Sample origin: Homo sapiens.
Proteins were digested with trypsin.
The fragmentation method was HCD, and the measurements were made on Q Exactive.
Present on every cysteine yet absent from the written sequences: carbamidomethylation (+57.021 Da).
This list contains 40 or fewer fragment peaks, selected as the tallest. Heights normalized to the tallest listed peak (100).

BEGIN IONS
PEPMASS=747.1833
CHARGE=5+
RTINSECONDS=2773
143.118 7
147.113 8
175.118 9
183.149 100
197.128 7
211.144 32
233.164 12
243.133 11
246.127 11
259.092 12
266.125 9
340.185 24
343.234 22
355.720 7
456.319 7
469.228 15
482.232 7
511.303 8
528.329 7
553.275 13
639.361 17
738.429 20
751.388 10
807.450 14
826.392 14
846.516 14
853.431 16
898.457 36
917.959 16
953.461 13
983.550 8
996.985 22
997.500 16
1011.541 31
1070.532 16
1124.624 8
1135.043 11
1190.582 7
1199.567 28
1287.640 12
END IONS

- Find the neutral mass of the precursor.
  The m/z less the proton mass (1.00728), all multiplied by 5, is 3730.880 Da.

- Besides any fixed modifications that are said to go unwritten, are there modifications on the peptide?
  No modifications to list.

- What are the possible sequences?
  * FLLHQVCIIPIEEFSAEYVRPQVHCIASYGR (confidence 99%)

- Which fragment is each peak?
  175.118 is y1 | 482.232 is y4 | 553.275 is y5 | 826.392 is y7 | 1190.582 is y10 | 1287.640 is y11 | 853.431 is y14²⁺ | 917.959 is y15²⁺ | 953.461 is y16²⁺ | 996.985 is y17²⁺ | 1070.532 is y18²⁺ | 1135.043 is y19²⁺ | 1199.567 is y20²⁺ | 511.303 is b4 | 639.361 is b5 | 738.429 is b6 | 898.457 is b7 | 1011.541 is b8 | 1124.624 is b9 | 233.164 is a2 | 983.550 is a8 | 183.149 is internal IP-CO | 211.144 is internal IP | 243.133 is internal IE | 259.092 is internal EE | 266.125 is internal HQ | 340.185 is internal PIE | 469.228 is internal PIEE

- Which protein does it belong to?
  Laminin subunit alpha-3 (LAMA3, Q16787), residues 1029 to 1059.

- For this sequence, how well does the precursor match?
  Since the calculated m/z is 747.1823, the error works out to +1.3 ppm.

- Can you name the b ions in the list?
  b4, b5, b6, b7, b8 and b9.